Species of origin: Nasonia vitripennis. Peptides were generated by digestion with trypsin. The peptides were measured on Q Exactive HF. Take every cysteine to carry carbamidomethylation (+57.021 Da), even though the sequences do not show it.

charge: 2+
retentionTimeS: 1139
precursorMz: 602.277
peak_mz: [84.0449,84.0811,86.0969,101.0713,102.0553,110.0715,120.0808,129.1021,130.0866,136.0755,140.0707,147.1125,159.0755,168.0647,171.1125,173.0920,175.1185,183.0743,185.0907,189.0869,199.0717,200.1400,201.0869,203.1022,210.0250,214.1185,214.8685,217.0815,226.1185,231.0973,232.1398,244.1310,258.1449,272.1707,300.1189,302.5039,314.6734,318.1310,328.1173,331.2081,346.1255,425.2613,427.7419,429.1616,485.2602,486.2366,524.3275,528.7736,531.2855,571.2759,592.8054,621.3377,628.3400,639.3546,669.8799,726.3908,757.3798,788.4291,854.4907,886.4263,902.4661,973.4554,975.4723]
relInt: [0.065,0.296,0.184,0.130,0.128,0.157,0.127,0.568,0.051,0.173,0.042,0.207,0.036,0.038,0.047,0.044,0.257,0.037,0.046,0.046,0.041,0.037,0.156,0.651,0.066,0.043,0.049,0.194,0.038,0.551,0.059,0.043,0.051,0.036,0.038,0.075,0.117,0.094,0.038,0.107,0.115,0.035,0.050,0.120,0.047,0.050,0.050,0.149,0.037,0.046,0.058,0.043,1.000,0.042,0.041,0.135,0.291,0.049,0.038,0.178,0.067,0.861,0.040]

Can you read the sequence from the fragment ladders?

The precursor ion at m/z 602.277 carries charge 2+, so its neutral mass is 1202.539 Da.

From a start of water plus a proton (19.018), the y ions read from the C-terminal end:
y1 175.1185: +156.1007 = R
y2 232.1398: +57.0213 = G
y3 331.2081: +99.0683 = V
y5 531.2855: +200.0774 = a mass that would fit A + E
y6 628.3400: +97.0545 = P
y7 757.3798: +129.0398 = E
y8 886.4263: +129.0465 = E
y9 973.4554: +87.0291 = S
Last y ion to whole peptide (MH+): 230.09 = a mass that would fit E + T, or M + V

Series: b; read from: N-terminus; start: a proton (1.007):
b2 231.0973: +230.0900 = a mass that would fit E + T, or M + V
b3 318.1310: +87.0337 = S

Combined: [gap 230.0900]SEEP[gap 200.0774]VGR. These steps give only the mass of each gap.

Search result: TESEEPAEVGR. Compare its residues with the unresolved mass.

TE accounts for the 230.0900 gap (calc. 230.090).
AE accounts for the 200.0774 gap (calc. 200.080).
Its calculated mass is 1202.542 Da, and the precursor gives 1202.539.

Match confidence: secure
Fragment ions:
imm(E-H2O) 84.0449
imm(E) 102.0553
int AE-CO 173.0920
y1 175.1185
int AE-H2O 183.0743
int ES-CO 189.0869
int ES-H2O 199.0717
int AE 201.0869
a2 203.1022
int ES 217.0815
b2 231.0973
y2 232.1398
b3-H2O 300.1189
y6++ 314.6734
b3 318.1310
y3 331.2081
int ESE 346.1255
b4-H2O 429.1616
y5 531.2855
y6 628.3400
y7 757.3798
y8 886.4263
y9 973.4554